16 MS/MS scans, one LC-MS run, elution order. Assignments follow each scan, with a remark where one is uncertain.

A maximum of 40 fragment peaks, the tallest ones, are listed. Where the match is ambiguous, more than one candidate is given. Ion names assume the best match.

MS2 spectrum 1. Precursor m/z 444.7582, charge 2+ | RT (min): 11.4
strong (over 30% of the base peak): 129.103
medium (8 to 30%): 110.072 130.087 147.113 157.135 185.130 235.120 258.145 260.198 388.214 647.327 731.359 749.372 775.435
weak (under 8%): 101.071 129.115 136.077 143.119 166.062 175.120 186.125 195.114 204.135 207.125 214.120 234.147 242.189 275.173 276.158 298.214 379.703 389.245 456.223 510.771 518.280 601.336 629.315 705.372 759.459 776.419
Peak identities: y1-H2O 129.103, y1-NH3 130.087, y1 147.113, b2 242.189, y2-H2O 258.145, y2 276.158, y6-NH3++ 379.703, y6++ 388.214, y3 389.245, y4 518.280, y5-H2O 629.315, y5 647.327, y6 775.435
Best candidate: IKEELEK
Confidence: 0.95

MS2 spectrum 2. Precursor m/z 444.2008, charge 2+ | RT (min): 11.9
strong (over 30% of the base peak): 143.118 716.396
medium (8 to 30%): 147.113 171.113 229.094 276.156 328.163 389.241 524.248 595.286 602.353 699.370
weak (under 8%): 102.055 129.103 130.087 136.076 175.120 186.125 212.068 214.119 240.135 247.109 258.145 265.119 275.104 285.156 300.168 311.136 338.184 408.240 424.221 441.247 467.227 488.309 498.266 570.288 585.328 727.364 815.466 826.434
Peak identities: a1 102.055, imm. Y 136.076, y1 175.120, a2 265.119, b2-H2O 275.104, y2 338.184, y3 467.227, y4 524.248, y5 595.286
Best candidate: EYAGEYR
Confidence: 0.90
Looks chimeric with: AVNNVIEK/2 at m/z 443.75, with y1 147.113, b2 171.113, y2 276.156, b3 285.156, y3 389.241, y4 488.309, b5 498.266, y5 602.353, y6 716.396, y7 815.466

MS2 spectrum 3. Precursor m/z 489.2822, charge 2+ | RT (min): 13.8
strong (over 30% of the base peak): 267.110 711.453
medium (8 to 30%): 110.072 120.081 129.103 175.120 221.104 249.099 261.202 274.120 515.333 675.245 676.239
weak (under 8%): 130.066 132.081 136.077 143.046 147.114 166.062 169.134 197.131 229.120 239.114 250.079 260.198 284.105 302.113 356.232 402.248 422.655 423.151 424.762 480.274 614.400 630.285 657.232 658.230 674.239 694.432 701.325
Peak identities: imm. H 110.072, int. PV-CO 169.134, y1 175.120, int. PV 197.131, a2 239.114, b2-H2O 249.099, b2 267.110, y6++ 356.232, y3 402.248, y7++ 424.762, p-H2O++ 480.274, y4 515.333, y5 614.400, y6-NH3 694.432, y6 711.453
Best candidate: EHPVLLNR
Confidence: 0.95

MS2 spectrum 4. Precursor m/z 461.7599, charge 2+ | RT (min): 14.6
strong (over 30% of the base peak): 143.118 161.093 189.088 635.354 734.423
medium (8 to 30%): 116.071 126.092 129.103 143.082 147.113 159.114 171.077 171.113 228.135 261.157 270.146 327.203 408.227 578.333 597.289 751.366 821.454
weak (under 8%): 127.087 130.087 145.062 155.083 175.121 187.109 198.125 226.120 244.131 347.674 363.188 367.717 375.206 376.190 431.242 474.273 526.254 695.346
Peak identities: imm. K(ac)-NH3 126.092, y1-H2O 129.103, y1-NH3 130.087, imm. K(ac) 143.118, y1 147.113, int. SV-CO 159.114, a2 161.093, b2-H2O 171.077, int. SV 187.109, b2 189.088, int. GK[Acetyl] 228.135, y2-NH3 244.131, y2 261.157, b3-H2O 270.146, int. VGK[Acetyl] 327.203, y6++ 367.717, int. GK[Acetyl]F 375.206, y3 408.227, int. VGK[Acetyl]F 474.273, y4 578.333, y5 635.354, y6 734.423, y7 821.454
Best candidate: TSVGK[Acetyl]FNK
Confidence: 0.90

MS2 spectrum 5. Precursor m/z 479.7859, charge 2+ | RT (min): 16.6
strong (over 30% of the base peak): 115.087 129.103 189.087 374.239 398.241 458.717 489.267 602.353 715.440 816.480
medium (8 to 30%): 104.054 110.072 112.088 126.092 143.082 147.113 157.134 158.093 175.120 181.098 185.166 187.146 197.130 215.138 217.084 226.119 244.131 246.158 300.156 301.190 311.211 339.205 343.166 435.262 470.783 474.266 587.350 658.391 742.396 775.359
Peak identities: a2 115.087, imm. K(ac)-NH3 126.092, y1-H2O 129.103, b2 143.082, y1 147.113, int. TL-CO 187.146, int. TL-H2O 197.130, int. TL 215.138, b3-H2O 226.119, b3 244.131, b4-H2O 339.205, y3 374.239, y8-H2O++ 435.262, p-H2O++ 470.783, y4 489.267, y5 602.353, y6 715.440, y7 816.480
Best candidate: AATLIDGK[Acetyl]K
Confidence: 0.95

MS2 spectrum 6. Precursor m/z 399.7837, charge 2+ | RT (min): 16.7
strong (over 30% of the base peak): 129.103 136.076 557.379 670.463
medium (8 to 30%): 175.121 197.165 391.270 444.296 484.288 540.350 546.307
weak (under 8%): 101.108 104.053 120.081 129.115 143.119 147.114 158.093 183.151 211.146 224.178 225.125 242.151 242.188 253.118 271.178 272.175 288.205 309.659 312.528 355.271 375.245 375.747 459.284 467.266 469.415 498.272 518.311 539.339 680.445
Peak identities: a1 101.108, imm. R 129.115, y1-NH3 158.093, y1 175.121, b2-H2O 224.178, b2 242.188, y2-NH3 271.178, y2 288.205, b3 355.271, p-NH3++ 391.270, y4 444.296, y5-NH3 540.350, y5 557.379, y6 670.463
Best candidate: KILGVIR
Confidence: 0.70
Other contenders: KIIVGLR 0.10
The evidence is split between these peptides.

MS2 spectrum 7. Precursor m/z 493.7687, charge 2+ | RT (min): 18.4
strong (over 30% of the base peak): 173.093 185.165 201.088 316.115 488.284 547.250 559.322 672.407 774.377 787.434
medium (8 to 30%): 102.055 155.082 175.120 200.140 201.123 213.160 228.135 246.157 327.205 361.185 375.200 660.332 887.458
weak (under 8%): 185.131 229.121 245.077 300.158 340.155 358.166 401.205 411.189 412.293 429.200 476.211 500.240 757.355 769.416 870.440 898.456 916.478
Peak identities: imm. E 102.055, a2 173.093, y1 175.120, int. LA 185.131, int. NL-CO 200.140, b2 201.088, int. NL 228.135, y2 246.157, y3 375.200, b4-NH3 411.189, y4 488.284, y5 559.322, y6 672.407, y7-NH3 769.416
Best candidate: AENLALEAR
Confidence: 0.99

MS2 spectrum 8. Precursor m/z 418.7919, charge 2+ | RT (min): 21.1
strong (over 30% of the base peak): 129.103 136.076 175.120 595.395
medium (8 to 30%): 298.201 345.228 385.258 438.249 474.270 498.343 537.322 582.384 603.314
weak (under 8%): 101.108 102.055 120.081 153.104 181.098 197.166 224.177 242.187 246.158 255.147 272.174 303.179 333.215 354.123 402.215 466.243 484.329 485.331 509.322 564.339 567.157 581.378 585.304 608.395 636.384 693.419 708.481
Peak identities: a1 101.108, y1 175.120, b2-H2O 224.177, b2 242.187, y2-NH3 255.147, y2 272.174, y5++ 298.201, y3 385.258, y4 498.343, y5 595.395, y6 708.481
Best candidate: KLPLLPR
Confidence: 0.99

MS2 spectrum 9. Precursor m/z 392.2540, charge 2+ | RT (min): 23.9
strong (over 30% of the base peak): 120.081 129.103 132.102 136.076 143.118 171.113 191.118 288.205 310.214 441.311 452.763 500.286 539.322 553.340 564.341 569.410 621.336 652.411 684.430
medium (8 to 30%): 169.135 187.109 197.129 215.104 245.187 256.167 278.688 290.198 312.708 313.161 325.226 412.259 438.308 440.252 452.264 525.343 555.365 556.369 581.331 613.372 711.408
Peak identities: y1-H2O 129.103, a2 187.109, b2 215.104, y5 569.410, y6 684.430
Best candidate: VDPVLIK
Confidence: 0.25

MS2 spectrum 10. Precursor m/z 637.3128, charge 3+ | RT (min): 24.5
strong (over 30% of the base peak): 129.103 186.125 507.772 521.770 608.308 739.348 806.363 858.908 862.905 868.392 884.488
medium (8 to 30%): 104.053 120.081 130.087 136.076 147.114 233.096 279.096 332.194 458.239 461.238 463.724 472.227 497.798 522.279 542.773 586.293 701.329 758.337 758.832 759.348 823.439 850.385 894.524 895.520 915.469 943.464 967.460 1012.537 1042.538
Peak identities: no assignments
Best candidate: no reliable match

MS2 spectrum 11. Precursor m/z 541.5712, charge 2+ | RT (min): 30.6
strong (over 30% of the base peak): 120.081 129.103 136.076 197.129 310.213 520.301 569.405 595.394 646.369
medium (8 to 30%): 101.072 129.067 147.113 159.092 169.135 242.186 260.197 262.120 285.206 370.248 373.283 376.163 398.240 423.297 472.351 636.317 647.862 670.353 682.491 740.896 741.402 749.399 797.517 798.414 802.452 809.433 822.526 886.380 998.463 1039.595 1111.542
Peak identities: no assignments
Best candidate: no confident match

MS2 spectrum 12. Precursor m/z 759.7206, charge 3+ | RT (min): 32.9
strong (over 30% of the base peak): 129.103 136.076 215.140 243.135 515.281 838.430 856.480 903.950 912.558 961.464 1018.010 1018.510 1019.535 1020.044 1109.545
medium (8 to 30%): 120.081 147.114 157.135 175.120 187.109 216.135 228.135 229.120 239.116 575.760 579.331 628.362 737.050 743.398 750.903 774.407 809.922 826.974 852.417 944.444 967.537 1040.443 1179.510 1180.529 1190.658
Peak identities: imm. F 120.081, y1 175.120, a2 215.140, b2 243.135, y10++ 579.331, y13++ 774.407, y14++ 809.922, y15++ 838.430, y16++ 903.950, y17++ 961.464, y18++ 1018.010, y18++ M+1 1018.510
Best candidate: ELIDMGAQFDRENGQLALTR
Confidence: 0.90

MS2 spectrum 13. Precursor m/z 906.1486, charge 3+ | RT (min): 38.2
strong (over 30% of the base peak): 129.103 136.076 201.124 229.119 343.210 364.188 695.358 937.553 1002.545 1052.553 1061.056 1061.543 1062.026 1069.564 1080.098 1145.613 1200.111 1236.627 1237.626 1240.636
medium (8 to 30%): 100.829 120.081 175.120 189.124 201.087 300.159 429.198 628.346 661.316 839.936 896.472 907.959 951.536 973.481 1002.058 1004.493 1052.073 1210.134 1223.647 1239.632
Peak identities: no assignments
Best candidate: no peptide assigned

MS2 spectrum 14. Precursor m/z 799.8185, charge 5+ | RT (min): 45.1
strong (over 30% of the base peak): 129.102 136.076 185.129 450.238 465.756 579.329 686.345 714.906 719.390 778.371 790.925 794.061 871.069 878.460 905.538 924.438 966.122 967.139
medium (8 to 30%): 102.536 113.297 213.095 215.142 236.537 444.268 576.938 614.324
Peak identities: no assignments
Best candidate: unknown

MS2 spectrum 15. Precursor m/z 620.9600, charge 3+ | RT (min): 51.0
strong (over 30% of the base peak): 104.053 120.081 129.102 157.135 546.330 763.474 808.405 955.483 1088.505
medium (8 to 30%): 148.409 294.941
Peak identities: imm. M 104.053, imm. F 120.081, y1-H2O 129.102, a2 157.135, y5 546.330, y7 808.405, y8 955.483
Best candidate: AISDFENEFMMALTNK
Confidence: 0.60

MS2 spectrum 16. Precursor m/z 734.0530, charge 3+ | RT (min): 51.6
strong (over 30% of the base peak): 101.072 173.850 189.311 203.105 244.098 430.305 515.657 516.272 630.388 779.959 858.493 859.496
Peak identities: imm. Q 101.072, b2 203.105, y4 430.305, b5 516.272, y6 630.388
Best candidate: TTIAEVENQDLQDLAEGLLK
Confidence: 0.90

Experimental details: organism=Desulfofundulus sp. TPOSR. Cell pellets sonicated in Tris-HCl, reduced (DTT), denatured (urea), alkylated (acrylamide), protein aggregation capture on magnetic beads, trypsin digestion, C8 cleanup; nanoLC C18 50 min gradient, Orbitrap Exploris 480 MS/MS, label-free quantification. Recorded for this sample: strain: TPOSR (DSM 110707); genome: GCF_011393055.1; material: cells; treatment: lactate (20 mM) as electron donor; time: mid-exponential phase. For digestion, trypsin was used. Run on Orbitrap Exploris 480, fragmented with HCD.